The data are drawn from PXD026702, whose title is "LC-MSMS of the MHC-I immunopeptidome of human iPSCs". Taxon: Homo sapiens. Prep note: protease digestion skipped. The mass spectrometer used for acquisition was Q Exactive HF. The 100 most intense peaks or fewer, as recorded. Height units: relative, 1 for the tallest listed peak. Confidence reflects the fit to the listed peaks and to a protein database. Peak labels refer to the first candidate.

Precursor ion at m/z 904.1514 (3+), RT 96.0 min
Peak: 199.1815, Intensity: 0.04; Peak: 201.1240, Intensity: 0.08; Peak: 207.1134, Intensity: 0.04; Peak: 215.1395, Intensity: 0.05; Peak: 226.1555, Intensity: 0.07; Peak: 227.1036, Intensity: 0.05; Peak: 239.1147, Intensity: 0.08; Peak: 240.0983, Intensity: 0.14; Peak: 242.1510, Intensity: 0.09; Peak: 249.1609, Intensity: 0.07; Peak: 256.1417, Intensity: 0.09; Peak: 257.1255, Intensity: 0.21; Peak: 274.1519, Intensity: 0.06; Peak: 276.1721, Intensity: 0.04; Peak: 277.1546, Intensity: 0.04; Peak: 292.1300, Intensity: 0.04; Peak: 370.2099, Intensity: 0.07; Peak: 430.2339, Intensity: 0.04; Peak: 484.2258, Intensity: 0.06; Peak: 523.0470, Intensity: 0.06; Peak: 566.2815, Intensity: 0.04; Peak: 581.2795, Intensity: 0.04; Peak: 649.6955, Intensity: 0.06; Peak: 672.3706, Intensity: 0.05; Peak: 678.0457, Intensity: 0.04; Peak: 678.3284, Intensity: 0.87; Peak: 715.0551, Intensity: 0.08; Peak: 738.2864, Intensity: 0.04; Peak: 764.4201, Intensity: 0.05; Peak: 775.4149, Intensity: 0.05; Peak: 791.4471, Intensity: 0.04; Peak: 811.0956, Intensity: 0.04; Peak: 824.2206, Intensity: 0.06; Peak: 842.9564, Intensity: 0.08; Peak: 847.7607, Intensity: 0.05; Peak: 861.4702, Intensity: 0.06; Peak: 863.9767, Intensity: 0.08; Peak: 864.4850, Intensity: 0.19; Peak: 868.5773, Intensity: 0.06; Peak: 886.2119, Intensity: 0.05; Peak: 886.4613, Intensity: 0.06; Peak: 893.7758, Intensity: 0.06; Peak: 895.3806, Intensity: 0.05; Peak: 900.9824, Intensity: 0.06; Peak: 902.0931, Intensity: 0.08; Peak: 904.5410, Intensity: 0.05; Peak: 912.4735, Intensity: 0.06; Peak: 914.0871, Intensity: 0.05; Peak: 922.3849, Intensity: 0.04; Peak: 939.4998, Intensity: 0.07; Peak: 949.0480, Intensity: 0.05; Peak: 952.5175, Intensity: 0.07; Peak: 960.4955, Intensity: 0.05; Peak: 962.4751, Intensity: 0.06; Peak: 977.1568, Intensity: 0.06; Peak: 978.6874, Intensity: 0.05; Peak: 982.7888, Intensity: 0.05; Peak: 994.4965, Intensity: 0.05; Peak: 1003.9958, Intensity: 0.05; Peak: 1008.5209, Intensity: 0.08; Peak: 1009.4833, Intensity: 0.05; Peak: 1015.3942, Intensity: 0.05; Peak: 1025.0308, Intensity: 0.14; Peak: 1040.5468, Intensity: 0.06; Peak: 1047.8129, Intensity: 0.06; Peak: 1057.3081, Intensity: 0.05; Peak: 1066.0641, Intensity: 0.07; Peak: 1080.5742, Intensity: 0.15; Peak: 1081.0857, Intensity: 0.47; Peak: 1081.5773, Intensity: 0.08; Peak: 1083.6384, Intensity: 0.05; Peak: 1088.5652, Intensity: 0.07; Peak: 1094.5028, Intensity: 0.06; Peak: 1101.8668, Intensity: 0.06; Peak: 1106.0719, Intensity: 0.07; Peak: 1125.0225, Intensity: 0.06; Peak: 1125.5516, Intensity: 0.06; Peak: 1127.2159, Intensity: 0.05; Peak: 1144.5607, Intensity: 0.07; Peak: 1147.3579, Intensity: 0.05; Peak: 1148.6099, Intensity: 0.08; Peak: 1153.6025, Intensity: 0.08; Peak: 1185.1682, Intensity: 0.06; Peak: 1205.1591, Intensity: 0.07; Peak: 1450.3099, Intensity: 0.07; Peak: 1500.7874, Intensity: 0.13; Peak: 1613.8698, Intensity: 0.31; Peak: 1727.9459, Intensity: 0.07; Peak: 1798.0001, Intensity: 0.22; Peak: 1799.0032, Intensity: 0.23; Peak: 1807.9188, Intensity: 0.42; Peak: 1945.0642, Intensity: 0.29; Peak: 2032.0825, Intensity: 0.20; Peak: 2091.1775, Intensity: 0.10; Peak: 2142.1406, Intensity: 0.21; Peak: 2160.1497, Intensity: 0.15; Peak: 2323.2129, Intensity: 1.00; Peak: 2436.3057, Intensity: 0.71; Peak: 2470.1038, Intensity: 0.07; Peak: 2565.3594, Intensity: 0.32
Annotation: {"276.1721": "b2", "1500.7874": "b13", "1613.8698": "b14", "863.9767": "b15 2+", "1798.0001": "b16", "1945.0642": "b17", "2032.0825": "b18", "2160.1497": "b19", "1080.5742": "b19 2+", "2323.2129": "b20", "2436.3057": "b21", "257.1255": "y2-H2O", "370.2099": "y3-H2O", "2142.1406": "b19-H2O", "1153.6025": "b20-NH3 2+", "1799.0032": "b16 isotope"}
Proposed peptides:
1. FKDLGEEHFKGLVLIAFSQYLQQ: probable
Elemental formula: C128H192N30O35; Calculated monoisotopic mass: 2709.4166 Da; Cleavages seen: 10 of 22; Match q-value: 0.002; Order taken from the database: F1-K2, D3-V13